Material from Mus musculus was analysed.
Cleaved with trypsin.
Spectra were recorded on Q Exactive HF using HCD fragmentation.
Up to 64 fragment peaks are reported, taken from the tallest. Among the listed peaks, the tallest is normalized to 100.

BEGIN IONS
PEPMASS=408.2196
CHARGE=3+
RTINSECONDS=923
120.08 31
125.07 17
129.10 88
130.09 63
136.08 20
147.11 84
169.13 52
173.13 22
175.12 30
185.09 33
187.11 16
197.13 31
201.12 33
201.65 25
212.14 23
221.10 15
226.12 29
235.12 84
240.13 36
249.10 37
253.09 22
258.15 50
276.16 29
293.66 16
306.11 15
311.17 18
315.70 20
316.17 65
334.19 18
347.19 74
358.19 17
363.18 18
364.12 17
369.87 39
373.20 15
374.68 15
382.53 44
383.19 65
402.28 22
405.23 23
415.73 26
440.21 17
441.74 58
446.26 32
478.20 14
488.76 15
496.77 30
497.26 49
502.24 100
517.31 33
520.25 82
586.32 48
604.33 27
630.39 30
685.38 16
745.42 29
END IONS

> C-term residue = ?
K (lysine).

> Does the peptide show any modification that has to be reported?
Yes, deamidation on N8.

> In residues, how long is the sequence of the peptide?
Peptide length = 11 residues.

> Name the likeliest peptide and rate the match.
GTADTFLN(deam)RVK
Estimated confidence: confident, 98%

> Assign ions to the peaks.
y1 (147.11), y3 (402.28), y3++ (201.65), y4 (517.31), y5 (630.39), y5++ (315.70), y1-H2O (129.10), y1-NH3 (130.09), y8-NH3++ (488.76), imm. F (120.08)

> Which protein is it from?
Phosphatidylserine lipase ABHD16A (Abhd16a, Q9Z1Q2), residues 191 to 201.

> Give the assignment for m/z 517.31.
What appears at m/z 517.31 is y4, namely the last 4 residues (NRVK), charge 1+.

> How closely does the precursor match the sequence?
Calculation gives m/z 408.2191, hence an error of +1.3 ppm.

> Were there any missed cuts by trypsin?
1, namely after R9.